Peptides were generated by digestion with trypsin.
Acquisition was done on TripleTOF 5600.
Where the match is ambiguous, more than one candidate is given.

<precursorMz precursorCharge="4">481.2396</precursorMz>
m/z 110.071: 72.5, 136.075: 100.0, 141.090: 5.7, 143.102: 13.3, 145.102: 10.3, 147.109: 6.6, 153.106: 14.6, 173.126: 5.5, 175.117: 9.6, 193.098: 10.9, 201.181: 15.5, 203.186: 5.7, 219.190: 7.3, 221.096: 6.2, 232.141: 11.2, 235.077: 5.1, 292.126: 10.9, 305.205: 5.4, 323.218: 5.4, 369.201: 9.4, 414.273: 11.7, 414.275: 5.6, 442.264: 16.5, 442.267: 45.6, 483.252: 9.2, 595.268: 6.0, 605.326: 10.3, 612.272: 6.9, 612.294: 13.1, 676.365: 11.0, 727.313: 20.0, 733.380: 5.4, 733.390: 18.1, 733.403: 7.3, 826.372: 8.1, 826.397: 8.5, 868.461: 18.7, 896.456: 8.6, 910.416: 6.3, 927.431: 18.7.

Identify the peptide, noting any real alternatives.
[iTRAQ8plex]-HYAGYVTVDENHGR
Confidence: confident, 99%
Other candidates: -

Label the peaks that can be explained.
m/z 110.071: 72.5 [immonium H], 136.075: 100.0 [immonium Y], 141.090: 5.7 [unassigned], 143.102: 13.3 [unassigned], 145.102: 10.3 [unassigned], 147.109: 6.6 [unassigned], 153.106: 14.6 [unassigned], 173.126: 5.5 [unassigned], 175.117: 9.6 [y1], 193.098: 10.9 [unassigned], 201.181: 15.5 [unassigned], 203.186: 5.7 [unassigned], 219.190: 7.3 [unassigned], 221.096: 6.2 [unassigned], 232.141: 11.2 [y2], 235.077: 5.1 [unassigned], 292.126: 10.9 [internal YAG], 305.205: 5.4 [unassigned], 323.218: 5.4 [unassigned], 369.201: 9.4 [y3], 414.273: 11.7 [unassigned], 414.275: 5.6 [a1], 442.264: 16.5 [unassigned], 442.267: 45.6 [b1], 483.252: 9.2 [unassigned], 595.268: 6.0 [y5-NH3], 605.326: 10.3 [b2], 612.272: 6.9 [unassigned], 612.294: 13.1 [y5], 676.365: 11.0 [b3], 727.313: 20.0 [y6], 733.380: 5.4 [unassigned], 733.390: 18.1 [b4], 733.403: 7.3 [unassigned], 826.372: 8.1 [y7], 826.397: 8.5 [unassigned], 868.461: 18.7 [a5], 896.456: 8.6 [b5], 910.416: 6.3 [y8-NH3], 927.431: 18.7 [y8].

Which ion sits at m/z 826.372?
The peak at m/z 826.372 is the ion y7, which here means the last 7 residues (VDENHGR), charge 1+.